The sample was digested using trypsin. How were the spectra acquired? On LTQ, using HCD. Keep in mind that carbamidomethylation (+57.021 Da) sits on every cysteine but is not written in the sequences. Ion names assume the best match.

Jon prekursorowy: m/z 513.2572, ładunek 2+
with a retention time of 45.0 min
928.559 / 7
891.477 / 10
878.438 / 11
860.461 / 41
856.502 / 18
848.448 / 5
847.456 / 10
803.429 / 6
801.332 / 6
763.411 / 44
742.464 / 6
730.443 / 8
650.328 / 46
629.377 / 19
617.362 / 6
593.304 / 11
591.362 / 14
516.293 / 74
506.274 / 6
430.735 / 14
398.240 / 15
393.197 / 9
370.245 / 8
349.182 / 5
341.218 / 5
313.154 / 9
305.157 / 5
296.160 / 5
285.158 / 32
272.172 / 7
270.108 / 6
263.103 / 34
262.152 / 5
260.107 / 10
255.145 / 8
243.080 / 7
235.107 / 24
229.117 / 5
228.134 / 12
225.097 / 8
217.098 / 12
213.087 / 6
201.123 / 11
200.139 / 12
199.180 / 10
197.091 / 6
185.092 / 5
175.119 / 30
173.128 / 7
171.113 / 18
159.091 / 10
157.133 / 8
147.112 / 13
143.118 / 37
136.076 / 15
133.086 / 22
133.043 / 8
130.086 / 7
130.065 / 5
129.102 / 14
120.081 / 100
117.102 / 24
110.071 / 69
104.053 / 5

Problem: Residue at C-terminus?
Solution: Arginine (R).

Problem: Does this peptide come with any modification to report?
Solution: No, nothing to report.

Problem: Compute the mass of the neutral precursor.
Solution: 1024.500 Da, found by subtracting 1.00728 from the m/z and multiplying the difference by 2.

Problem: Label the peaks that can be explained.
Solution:
* 175.119 = y1 +R
* 262.152 = y2 +S
* 506.274 = y4 +IM
* 593.304 = y5 +S
* 650.328 = y6 +G
* 763.411 = y7 +L
* 878.438 = y8 +D
* 263.103 = b2 +FD
* 235.107 = a2
* 104.053 = imm. M
* 120.081 = imm. F

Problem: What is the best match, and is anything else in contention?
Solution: FDLGSIMSR (confidence 99%)

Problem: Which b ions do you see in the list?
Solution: b2.

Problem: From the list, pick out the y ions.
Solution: y1, y2, y4, y5, y6, y7 and y8.

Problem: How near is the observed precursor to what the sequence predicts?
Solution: Referenced to the computed m/z of 513.2579, the error is -1.3 ppm.

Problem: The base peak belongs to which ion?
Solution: m/z 120.081 is identified as imm. F, representing the immonium ion of phenylalanine.